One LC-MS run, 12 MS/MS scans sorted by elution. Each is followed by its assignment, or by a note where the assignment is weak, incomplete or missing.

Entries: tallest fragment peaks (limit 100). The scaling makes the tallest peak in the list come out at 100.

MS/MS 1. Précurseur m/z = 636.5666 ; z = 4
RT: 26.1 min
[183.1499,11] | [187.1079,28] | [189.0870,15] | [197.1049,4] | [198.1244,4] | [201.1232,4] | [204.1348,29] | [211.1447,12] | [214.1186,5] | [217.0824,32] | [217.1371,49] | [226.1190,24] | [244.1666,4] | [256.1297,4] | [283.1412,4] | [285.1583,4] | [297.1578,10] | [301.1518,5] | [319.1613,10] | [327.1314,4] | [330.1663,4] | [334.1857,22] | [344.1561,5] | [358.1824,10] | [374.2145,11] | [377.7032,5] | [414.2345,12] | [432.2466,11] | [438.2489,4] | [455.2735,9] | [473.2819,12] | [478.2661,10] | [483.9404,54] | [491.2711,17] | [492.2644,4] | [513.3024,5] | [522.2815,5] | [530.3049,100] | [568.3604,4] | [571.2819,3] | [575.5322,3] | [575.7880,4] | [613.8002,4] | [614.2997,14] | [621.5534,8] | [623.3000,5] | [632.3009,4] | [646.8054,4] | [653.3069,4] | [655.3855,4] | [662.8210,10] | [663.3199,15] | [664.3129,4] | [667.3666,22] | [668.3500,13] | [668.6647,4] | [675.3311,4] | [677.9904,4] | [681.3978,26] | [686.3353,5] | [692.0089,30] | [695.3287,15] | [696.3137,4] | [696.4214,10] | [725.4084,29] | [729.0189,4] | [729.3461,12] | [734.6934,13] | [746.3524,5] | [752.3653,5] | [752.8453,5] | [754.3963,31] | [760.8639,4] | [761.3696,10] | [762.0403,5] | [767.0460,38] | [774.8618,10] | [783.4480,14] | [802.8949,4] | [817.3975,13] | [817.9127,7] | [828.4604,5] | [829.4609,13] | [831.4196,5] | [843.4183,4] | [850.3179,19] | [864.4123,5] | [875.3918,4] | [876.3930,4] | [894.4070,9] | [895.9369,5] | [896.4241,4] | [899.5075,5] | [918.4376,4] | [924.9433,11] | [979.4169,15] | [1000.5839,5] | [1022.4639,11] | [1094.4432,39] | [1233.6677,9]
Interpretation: MLPQAATEDDIRGQLQSHGVQAR plus a sodium ion in place of a proton (+21.982 Da), site not determined
P(correct): 90%
Source protein: RNA-binding protein 10 (RBM10, P98175)
Interpreted peaks: 530.3049 y5 | 483.9404 y13+++ | 217.1371 a2 | 1094.4432 b10 | 767.0460 y21+++ | 754.3963 y7 | 692.0089 y19+++ | 725.4084 y13++ | 226.1190 PQ internal | 334.1857 y6++ | 667.3666 y6 | 979.4169 b9 | 734.6934 y20+++ | 211.1447 LP internal | 473.2819 y4 | 183.1499 LP-CO internal | 374.2145 y3 | 297.1578 PQA internal | 774.8618 b14++ | 455.2735 y4-H2O | 522.2815 y14+++ | 377.7032 y7++ | 831.4196 y15-H2O++ | 575.7880 y21++++ M+1 | 198.1244 PQ-CO internal | 285.1583 GVQ internal | 575.5322 y21++++

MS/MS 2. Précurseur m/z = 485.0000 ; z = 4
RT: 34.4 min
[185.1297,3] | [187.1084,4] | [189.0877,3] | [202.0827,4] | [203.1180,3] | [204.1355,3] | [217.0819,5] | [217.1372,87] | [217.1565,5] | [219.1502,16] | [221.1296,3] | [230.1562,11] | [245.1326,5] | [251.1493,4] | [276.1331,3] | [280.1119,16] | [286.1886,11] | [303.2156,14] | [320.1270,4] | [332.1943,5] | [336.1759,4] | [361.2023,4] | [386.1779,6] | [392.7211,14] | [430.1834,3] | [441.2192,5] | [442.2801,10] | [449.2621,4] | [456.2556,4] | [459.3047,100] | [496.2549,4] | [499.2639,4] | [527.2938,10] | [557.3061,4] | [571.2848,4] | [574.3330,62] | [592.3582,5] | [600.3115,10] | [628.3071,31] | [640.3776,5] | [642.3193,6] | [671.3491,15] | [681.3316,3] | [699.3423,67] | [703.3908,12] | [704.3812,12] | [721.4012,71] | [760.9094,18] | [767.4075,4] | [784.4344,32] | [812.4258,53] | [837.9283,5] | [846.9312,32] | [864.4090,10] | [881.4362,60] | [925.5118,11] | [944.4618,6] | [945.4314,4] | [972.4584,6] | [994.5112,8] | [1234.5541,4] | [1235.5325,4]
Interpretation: MLGN[+0.9840]GRLEALC[+57.0215]FDGVKR
P(correct): 90%
Mods: deamidation on N4 and carbamidomethylation on C11; Molecular formula: C82H137N25O25S2; Monoisotopic mass: 1935.9659 Da; Source protein: Eukaryotic translation initiation factor 1A, Y-chromosomal (EIF1AY, O14602); Residues the ladder does not order: M1-L2, G3-N4, G5-A9, G14-V15, K16-R17
Interpreted peaks: 459.3047 y4 | 217.1372 a2 | 721.4012 y6 | 574.3330 y5 | 881.4362 y7 | 846.9312 y15++ | 760.9094 y13++ | 303.2156 y2 | 703.3908 y6-H2O | 704.3812 y6-NH3 | 286.1886 y2-NH3 | 230.1562 y4++ | 864.4090 y7-NH3 | 442.2801 y4-NH3 | 994.5112 y8 | 386.1779 GN[+0.9840]GR internal | 245.1326 b2 | 441.2192 y7++ | 837.9283 y15-H2O++ | 361.2023 y6++ | 557.3061 y5-NH3 | 320.1270 FDG internal | 456.2556 GRLE internal | 185.1297 AL internal

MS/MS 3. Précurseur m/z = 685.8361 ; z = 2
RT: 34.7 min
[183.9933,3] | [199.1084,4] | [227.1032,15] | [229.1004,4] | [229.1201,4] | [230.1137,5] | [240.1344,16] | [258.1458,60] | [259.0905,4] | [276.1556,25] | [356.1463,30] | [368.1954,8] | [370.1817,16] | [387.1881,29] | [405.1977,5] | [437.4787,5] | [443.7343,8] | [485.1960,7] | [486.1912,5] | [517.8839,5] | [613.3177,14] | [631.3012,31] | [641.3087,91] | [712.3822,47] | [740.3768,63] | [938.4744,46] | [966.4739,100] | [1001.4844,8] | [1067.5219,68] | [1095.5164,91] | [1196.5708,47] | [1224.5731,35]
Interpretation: C[+39.9949]LLDRVPEEEK
P(correct): 70%
Other possibilities: something unlisted (prob. 30%)
Interpreted peaks: 966.4739 b8 | 1095.5164 b9 | 641.3087 b5 | 1067.5219 a9 | 740.3768 b6 | 258.1458 y2-H2O | 712.3822 a6 | 1196.5708 a10 | 938.4744 a8 | 1224.5731 b10 | 631.3012 y5 | 356.1463 PEE internal | 387.1881 y3-H2O | 276.1556 y2 | 370.1817 b3 | 227.1032 PE internal | 613.3177 a5 | 1001.4844 y8 | 443.7343 y7++ | 405.1977 y3 | 259.0905 EE internal | 229.1004 a2 | 229.1201 LD internal | 199.1084 PE-CO internal

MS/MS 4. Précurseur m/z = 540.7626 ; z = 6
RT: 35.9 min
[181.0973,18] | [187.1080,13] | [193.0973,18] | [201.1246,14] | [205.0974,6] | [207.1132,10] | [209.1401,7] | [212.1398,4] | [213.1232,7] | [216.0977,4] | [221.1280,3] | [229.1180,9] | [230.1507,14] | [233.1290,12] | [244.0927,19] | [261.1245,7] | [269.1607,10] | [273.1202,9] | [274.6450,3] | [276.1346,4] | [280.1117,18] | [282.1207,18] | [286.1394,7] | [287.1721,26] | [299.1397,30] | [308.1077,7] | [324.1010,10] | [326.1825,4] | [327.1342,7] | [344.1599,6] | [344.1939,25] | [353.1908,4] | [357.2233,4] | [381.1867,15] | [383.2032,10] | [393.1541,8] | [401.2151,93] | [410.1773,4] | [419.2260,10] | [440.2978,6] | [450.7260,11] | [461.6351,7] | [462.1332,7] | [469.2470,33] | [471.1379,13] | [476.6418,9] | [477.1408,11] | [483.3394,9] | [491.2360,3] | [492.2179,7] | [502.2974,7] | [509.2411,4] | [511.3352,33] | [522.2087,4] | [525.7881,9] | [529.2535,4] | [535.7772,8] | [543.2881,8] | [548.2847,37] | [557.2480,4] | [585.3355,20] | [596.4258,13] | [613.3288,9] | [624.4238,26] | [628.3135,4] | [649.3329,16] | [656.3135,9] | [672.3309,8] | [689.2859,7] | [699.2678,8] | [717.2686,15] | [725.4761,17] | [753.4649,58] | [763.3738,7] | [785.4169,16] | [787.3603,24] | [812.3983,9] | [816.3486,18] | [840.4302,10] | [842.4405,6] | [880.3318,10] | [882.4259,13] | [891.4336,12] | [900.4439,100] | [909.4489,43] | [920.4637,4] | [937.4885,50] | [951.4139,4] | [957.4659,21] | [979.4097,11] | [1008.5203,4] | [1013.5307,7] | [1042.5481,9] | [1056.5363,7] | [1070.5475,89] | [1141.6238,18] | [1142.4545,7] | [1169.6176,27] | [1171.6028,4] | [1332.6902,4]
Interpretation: ISRVEAEDVGVYYC[+57.0215]AN[+0.9840]LQELPYTFGGGTK via the M+2 peak
P(correct): 45%
Other possibilities: ISRVEAEDVGVYYC[+57.0215]ANLQ[+0.9840]ELPYTFGGGTK via the M+2 peak (prob. 15%); something unlisted (prob. 40%)
Interpreted peaks under the best match: 900.4439 b8 | 401.2151 y5-H2O | 909.4489 y9-H2O | 548.2847 y6-H2O | 287.1721 y3-H2O | 344.1939 y4-H2O | 585.3355 b5 | 649.3329 y12++ | 785.4169 b7 | 201.1246 b2 | 230.1507 y2-H2O | 882.4259 b8-H2O | 450.7260 b8++ | 419.2260 y5 | 273.1202 GGGT internal | 812.3983 y8-H2O | 763.3738 y14++ | 1056.5363 b10 | 216.0977 GGT internal | 357.2233 b3 | 509.2411 PYTF internal | 274.6450 y6-H2O++

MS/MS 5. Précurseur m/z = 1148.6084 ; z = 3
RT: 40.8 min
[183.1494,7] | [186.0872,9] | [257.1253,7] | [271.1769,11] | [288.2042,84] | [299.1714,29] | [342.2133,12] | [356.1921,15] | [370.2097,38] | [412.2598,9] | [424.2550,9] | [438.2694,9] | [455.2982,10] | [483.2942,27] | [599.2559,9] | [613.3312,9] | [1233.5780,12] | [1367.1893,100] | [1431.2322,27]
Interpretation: GGALLAVKPLGPTAAFSASQIPSEREEAQYDLR via the M+1 peak
P(correct): 90%
Mods: none; Molecular formula: C152H244N42O49; Monoisotopic mass: 3441.7892 Da; Source protein: Phosphatidylinositol 4-phosphate 5-kinase type-1 gamma (PIP5K1C, O60331); Residues the ladder does not order: G1-A3, P9-G11, P12-D31, L32-R33
Interpreted peaks: 1367.1893 y25++ | 288.2042 y2 | 299.1714 b4 | 1431.2322 y26++ | 483.2942 b6 | 1233.5780 y22++ | 271.1769 y2-NH3 | 455.2982 a6 | 412.2598 b5 | 186.0872 b3

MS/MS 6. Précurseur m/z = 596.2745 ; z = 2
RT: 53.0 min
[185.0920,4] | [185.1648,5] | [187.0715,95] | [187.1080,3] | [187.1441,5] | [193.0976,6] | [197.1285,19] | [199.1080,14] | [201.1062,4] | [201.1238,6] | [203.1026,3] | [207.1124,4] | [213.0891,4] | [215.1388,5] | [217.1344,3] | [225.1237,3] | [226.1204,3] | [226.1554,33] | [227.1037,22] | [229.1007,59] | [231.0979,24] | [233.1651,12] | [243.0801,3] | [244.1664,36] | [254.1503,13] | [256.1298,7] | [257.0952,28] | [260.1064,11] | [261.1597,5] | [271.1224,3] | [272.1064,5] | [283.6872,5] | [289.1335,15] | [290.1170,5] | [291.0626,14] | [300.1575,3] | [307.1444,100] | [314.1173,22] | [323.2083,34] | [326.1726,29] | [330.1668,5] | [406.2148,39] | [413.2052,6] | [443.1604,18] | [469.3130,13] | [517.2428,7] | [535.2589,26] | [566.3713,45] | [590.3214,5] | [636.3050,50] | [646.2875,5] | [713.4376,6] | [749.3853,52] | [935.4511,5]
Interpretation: C[+39.9949]LGELTEVC[+57.0215]K
P(correct): 75%
Other possibilities: something unlisted (prob. 25%)
Interpreted peaks: 307.1444 y2 | 187.0715 GE internal | 229.1007 a2 | 749.3853 y6 | 636.3050 y5 | 406.2148 y3 | 257.0952 b2 | 535.2589 y4 | 231.0979 TE internal | 314.1173 b3 | 197.1285 LT-H2O internal | 443.1604 b4 | 289.1335 y2-H2O | 260.1064 VC[+57.0215] internal | 517.2428 y4-H2O | 215.1388 LT internal | 935.4511 y8 | 330.1668 TEV internal | 290.1170 y2-NH3 | 187.1441 LT-CO internal | 213.0891 TE-H2O internal | 300.1575 LGE internal | 203.1026 TE-CO internal

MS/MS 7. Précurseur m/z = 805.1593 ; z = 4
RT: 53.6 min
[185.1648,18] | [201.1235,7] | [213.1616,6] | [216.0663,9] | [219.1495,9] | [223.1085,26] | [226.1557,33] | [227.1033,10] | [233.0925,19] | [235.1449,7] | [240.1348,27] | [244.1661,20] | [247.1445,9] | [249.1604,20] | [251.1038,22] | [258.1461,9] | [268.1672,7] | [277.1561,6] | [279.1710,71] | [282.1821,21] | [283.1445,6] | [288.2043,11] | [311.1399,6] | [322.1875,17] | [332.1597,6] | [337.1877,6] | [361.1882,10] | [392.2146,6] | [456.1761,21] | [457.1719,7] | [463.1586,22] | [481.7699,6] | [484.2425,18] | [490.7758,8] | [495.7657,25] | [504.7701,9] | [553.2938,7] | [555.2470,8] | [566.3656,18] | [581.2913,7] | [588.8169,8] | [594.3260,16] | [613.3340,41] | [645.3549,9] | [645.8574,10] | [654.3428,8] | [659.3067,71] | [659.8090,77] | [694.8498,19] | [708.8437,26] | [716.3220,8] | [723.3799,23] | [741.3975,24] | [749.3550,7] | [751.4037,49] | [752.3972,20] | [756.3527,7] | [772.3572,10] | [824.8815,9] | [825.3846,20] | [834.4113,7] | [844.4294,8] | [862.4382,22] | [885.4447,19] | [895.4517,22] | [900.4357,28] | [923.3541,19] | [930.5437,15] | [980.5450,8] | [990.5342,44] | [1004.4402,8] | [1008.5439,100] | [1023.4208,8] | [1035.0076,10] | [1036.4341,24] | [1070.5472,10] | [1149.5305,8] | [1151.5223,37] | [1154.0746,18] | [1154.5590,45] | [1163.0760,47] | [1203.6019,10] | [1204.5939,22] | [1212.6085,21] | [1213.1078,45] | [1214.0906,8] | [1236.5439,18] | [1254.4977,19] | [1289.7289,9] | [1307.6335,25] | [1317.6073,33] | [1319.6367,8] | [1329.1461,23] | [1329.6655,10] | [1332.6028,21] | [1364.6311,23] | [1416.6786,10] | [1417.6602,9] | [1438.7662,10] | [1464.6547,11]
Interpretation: EKPKEEPGIPAILNESHPENDVYSYVLF via the M+3 peak
P(correct): 90%
Mods: none; Molecular formula: C147H220N34O47; Monoisotopic mass: 3213.5870 Da; Source protein: Hemogen (HEMGN, Q9BXL5); Residues the ladder does not order: E1-K2, P3-G8, L13-D21, Y23-V26, L27-F28
Interpreted peaks: 1008.5439 b9 | 279.1710 y2 | 1163.0760 b21++ | 1154.5590 b21-NH3++ | 1213.1078 b22++ M+1 | 990.5342 b9-H2O | 240.1348 b2-H2O | 495.7657 b9-H2O++ | 1329.1461 b24-NH3++ | 723.3799 b6-H2O | 895.4517 b8 | 456.1761 PEND internal | 282.1821 IPA internal | 1212.6085 b22++ | 1154.0746 b21-H2O++ | 484.2425 PKEE internal | 594.3260 b5-H2O | 1203.6019 b22-H2O++ | 645.8574 b12++ M+1 | 258.1461 b2 | 645.3549 b12++ | 1289.7289 b12 | 504.7701 b9++ | 980.5450 a9 | 588.8169 b11++ | 553.2938 b10++ | 581.2913 PKEEP internal | 268.1672 PGI internal | 337.1877 b3-H2O

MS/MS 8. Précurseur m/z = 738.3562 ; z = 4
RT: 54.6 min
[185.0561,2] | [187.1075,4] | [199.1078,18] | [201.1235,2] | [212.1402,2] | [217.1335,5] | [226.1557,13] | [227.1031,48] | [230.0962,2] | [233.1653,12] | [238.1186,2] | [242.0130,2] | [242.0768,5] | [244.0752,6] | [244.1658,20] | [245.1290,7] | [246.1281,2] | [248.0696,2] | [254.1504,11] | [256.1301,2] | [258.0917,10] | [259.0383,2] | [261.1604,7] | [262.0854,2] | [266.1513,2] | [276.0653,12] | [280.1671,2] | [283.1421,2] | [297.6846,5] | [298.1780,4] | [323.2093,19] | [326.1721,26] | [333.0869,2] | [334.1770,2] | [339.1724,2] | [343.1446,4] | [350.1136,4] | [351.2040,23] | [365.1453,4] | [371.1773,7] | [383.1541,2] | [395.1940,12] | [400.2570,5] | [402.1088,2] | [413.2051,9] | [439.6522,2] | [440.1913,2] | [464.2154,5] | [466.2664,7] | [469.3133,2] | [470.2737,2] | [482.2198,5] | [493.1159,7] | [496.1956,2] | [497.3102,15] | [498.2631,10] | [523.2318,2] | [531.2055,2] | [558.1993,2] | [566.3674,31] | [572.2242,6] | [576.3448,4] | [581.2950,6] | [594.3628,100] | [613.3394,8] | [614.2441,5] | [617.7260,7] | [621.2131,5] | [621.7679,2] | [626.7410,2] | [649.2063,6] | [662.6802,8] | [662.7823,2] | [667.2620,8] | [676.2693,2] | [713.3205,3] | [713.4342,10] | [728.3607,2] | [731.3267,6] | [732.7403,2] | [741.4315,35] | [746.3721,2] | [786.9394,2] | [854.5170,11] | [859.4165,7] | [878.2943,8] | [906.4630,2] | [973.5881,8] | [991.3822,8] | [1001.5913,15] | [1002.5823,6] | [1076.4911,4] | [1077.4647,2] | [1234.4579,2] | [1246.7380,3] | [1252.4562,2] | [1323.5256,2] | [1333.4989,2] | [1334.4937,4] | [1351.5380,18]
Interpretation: DC[+57.0215]GC[+57.0215]KPC[+57.0215]IC[+57.0215]TVPEVSSVFIFPPK[+27.9949]PK
P(correct): 90%
Mods: carbamidomethylation on C2, carbamidomethylation on C4, carbamidomethylation on C7, carbamidomethylation on C9 and formylation on K23; Molecular formula: C130H204N32O38S4; Monoisotopic mass: 2949.3897 Da; Residues the ladder does not order: D1-C2, P6-C7, C9-T10, P12-V17, P24-K25
Interpreted peaks: 594.3628 y5 | 741.4315 y6 | 326.1721 VPE internal | 351.2040 PPK[+27.9949] internal | 244.1658 y2 | 1351.5380 b11 | 1001.5913 y8 | 497.3102 y4 | 226.1557 y2-H2O | 276.0653 b2 | 854.5170 y7 | 413.2051 PEVS internal | 991.3822 b8 | 667.2620 b11-H2O++ | 878.2943 b7 | 617.7260 b10-H2O++ | 371.1773 PC[+57.0215]I internal | 493.1159 b4 | 731.3267 PC[+57.0215]IC[+57.0215]TV internal | 621.2131 b5 | 297.6846 y5++ | 400.2570 y3 | 298.1780 TVP internal | 1334.4937 b11-NH3 | 531.2055 PC[+57.0215]IC[+57.0215] internal | 280.1671 TVP-H2O internal | 676.2693 b11++ | 439.6522 b7++ | 333.0869 b3 | 496.1956 b8++ | 1252.4562 b10 | 1234.4579 b10-H2O | 248.0696 a2 | 334.1770 SVF internal

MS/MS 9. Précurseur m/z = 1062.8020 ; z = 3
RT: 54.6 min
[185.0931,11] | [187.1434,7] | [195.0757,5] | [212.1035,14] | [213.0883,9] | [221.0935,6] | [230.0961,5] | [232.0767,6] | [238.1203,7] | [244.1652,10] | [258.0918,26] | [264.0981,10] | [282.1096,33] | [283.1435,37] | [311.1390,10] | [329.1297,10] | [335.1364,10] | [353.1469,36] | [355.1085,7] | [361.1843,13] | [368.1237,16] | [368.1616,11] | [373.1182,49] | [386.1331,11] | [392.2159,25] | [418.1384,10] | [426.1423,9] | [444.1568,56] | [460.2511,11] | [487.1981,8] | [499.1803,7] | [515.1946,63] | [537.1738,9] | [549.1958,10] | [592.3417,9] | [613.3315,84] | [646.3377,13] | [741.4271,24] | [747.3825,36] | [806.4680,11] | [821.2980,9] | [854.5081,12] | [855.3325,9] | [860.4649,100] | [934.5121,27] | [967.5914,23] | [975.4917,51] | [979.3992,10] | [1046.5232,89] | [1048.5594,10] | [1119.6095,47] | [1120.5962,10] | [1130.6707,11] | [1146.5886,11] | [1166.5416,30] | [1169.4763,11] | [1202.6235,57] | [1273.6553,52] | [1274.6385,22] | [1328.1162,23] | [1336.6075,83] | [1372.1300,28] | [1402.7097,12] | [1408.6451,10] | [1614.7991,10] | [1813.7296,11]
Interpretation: DPC[+57.0215]AAPNEGFC[+57.0215]SAGVQTEAGVADLTWVGER with a sodium ion in place of a proton (+21.982 Da); the site is not settled
P(correct): 40%
Other possibilities: something unlisted (prob. 60%)
Interpreted peaks: 860.4649 y7 | 1046.5232 y9 | 1336.6075 y25++ | 515.1946 b5 | 1202.6235 y11 | 444.1568 b4 | 1273.6553 y12 | 975.4917 y8 | 373.1182 b3 | 283.1435 APN internal | 747.3825 y6 | 1166.5416 y22++ | 1372.1300 y26++ | 258.0918 PC[+57.0215] internal | 212.1035 PN internal | 646.3377 y5 | 361.1843 y3 | 460.2511 y4 | 185.0931 a2 | 329.1297 PC[+57.0215]A internal | 855.3325 b8 | 426.1423 b4-H2O | 213.0883 b2 | 487.1981 a5 | 355.1085 b3-H2O | 232.0767 C[+57.0215]A internal | 230.0961 PC[+57.0215]-CO internal | 195.0757 b2-H2O

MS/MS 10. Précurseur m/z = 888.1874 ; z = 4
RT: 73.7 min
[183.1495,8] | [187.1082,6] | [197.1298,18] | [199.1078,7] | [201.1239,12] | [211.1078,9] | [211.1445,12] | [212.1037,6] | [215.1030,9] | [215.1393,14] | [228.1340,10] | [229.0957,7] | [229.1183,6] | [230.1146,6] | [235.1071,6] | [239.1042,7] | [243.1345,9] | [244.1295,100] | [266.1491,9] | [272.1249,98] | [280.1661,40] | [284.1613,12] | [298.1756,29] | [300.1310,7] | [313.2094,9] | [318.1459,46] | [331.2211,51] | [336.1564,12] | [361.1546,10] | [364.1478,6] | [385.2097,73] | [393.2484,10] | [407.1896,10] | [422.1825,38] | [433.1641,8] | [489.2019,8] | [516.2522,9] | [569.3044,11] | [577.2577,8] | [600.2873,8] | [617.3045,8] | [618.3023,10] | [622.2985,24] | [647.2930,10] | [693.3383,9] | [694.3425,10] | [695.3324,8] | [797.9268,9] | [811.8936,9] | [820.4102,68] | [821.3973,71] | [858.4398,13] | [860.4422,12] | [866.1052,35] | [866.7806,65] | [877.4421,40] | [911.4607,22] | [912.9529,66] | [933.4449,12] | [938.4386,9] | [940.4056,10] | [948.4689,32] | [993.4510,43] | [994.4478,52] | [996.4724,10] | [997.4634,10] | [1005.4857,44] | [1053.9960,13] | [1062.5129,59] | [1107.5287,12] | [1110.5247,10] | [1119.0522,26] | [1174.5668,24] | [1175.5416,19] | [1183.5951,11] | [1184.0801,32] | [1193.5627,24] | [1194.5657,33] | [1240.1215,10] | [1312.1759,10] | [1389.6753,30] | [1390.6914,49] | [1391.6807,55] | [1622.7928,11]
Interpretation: ATYATSDFTLLELNNAANPAFNLFWAGW[+3.9949]DRR
P(correct): 25%
Other possibilities: ATYATSDFTLLELNNAANPAFNLFW[+3.9949]AGWDRR (prob. 10%); something unlisted (prob. 65%)
Interpreted peaks under the best match: 820.4102 y13++ | 912.9529 y15++ | 1062.5129 y18++ | 331.2211 y2 | 318.1459 b3-H2O | 1005.4857 y17++ | 877.4421 y14++ | 948.4689 y16++ | 1119.0522 y19++ | 1174.5668 y20-H2O++ | 1053.9960 y18-NH3++ | 933.4449 y7-NH3 | 336.1564 b3 | 1622.7928 y13-NH3 | 996.4724 y17-H2O++ | 940.4056 b9-H2O | 1110.5247 y19-NH3++ | 1240.1215 y21++ | 618.3023 y4-H2O | 407.1896 b4 | 693.3383 y5 | 313.2094 y2-H2O | 811.8936 y13-NH3++ | 577.2577 b6-H2O | 300.1310 NNA internal | 364.1478 DFT internal

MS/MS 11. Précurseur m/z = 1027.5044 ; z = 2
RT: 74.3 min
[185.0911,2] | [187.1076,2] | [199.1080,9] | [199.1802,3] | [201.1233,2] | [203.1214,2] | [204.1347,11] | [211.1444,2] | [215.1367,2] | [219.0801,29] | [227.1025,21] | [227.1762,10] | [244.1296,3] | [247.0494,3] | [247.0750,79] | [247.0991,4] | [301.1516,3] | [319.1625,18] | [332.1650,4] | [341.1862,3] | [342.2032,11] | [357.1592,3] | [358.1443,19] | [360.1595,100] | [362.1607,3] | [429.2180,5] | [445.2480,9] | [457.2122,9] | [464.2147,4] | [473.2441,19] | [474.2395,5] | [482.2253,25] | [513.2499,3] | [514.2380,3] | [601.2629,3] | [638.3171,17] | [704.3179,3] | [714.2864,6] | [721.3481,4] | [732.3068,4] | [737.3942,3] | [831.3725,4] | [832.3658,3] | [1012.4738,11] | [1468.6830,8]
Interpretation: DMIILPEMVGSMVGVYN[+0.9840]GK
P(correct): 95%
Mods: deamidation on N17; Molecular formula: C90H148N20O28S3; Monoisotopic mass: 2052.9934 Da; Source protein: Small ribosomal subunit protein uS19 (RPS15, P62841); Residues the ladder does not order: D1-M2, P6-V9, G10-V13, G14-V15, G18-K19
Interpreted peaks: 360.1595 b3 | 247.0750 b2 | 219.0801 a2 | 482.2253 y4 | 227.1025 PE internal | 473.2441 b4 | 358.1443 PEM internal | 319.1625 y3 | 638.3171 y6 | 204.1347 y2 | 1012.4738 y10 | 227.1762 II internal | 199.1080 PE-CO internal | 457.2122 PEMV internal | 445.2480 a4 | 1468.6830 y14 | 332.1650 a3 | 464.2147 y4-H2O | 199.1802 II-CO internal | 601.2629 PEMVGS internal | 514.2380 PEMVG internal | 301.1516 y3-H2O | 244.1296 VGS internal | 211.1444 LP internal | 187.1076 y2-NH3

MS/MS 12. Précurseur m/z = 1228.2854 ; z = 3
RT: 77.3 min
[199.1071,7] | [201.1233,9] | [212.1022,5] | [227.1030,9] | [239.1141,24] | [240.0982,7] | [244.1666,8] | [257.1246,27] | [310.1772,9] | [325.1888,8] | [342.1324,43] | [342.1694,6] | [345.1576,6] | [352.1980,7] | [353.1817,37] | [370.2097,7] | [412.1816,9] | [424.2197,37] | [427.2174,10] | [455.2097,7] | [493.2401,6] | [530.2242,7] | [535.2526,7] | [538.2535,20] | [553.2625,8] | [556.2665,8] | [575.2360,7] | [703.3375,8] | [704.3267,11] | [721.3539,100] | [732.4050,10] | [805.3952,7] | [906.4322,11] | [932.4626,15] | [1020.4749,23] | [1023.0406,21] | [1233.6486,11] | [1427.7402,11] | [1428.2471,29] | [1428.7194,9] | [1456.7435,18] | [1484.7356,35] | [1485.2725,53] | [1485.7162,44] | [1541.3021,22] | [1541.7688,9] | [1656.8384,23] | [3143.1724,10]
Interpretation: QQIAC[+57.0215]IGGPPNIC[+57.0215]LDRLENWITSLAESQLQTR via the M+1 peak
P(correct): 85%
Other possibilities: something unlisted (prob. 15%)
Mods: carbamidomethylation on C5 and carbamidomethylation on C13; Molecular formula: C157H257N47O51S2; Monoisotopic mass: 3680.8403 Da; Source protein: Signal transducer and activator of transcription 3 (STAT3, P40763); Residues the ladder does not order: A4-C5, P9-D15, R16-I21, T22-E26, S27-R32
Interpreted peaks: 353.1817 b3-NH3 | 424.2197 b4-NH3 | 1484.7356 y26++ | 1428.2471 y24++ M+1 | 257.1246 b2 | 239.1141 b2-H2O | 1656.8384 y29++ | 1541.3021 y27++ | 1023.0406 y17++ | 1427.7402 y24++ | 1233.6486 y11 | 732.4050 y6 | 325.1888 PNI internal | 240.0982 b2-NH3 | 370.2097 b3 | 352.1980 b3-H2O | 345.1576 IAC[+57.0215] internal | 212.1022 GGP internal

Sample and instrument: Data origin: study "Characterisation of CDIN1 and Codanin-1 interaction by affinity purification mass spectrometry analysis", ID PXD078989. The sample under study is from Homo sapiens. FLAG-M2 magnetic bead immunoprecipitation; on-bead urea denaturation, TCEP reduction, chloroacetamide alkylation, LysC/trypsin digestion, C18 stage tip cleanup (SP3 for detergent-containing samples); LC-MS/MS on Q Exactive. Experimental condition: strain: HUDEP-2. enzyme=trypsin. The mass spectrometer used was Q Exactive, with HCD as the fragmentation method.